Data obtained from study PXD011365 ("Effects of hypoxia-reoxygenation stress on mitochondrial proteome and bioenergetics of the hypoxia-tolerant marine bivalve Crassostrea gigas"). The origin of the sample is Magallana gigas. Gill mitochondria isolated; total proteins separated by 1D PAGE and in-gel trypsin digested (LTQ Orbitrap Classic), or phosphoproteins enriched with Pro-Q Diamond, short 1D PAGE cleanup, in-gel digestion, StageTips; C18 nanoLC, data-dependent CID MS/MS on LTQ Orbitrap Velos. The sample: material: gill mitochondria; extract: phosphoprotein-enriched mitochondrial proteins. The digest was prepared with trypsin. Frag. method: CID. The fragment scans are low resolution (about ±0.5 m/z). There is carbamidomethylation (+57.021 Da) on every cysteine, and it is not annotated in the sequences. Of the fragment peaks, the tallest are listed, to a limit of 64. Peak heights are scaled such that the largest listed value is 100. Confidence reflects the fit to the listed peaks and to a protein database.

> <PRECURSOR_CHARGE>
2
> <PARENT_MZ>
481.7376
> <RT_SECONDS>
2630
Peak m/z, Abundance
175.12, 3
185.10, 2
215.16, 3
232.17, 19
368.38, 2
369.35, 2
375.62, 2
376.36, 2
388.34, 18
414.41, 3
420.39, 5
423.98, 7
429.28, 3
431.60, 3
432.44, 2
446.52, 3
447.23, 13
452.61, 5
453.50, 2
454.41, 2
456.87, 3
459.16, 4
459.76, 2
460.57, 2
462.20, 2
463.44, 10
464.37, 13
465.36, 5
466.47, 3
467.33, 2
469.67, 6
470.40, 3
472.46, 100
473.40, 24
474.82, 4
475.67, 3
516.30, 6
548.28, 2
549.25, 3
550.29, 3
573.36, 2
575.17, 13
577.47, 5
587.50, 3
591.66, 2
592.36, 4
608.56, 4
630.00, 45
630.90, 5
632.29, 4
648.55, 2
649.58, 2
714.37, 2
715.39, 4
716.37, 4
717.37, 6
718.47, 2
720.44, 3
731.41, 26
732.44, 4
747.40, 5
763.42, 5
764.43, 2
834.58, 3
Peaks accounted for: 175.12 (y1+) | 185.10 (a2+) | 215.16 (y2-NH3+) | 232.17 (y2+) | 388.34 (y4+) | 429.28 (b4-H2O+) | 447.23 (b4+) | 472.46 (precursor-H2O++) | 516.30 (y5+) | 575.17 (b5+) | 632.29 (b6+) | 714.37 (b7-NH3+) | 731.41 (b7+)
Proposed sequence: [Gln->pyro-Glu]-QTYAQGVGR, probability 0.99
Theoretical neutral mass: 961.4617 Da
Observed mass: 961.461 Da
Residues the ladder does not order: Q1-A4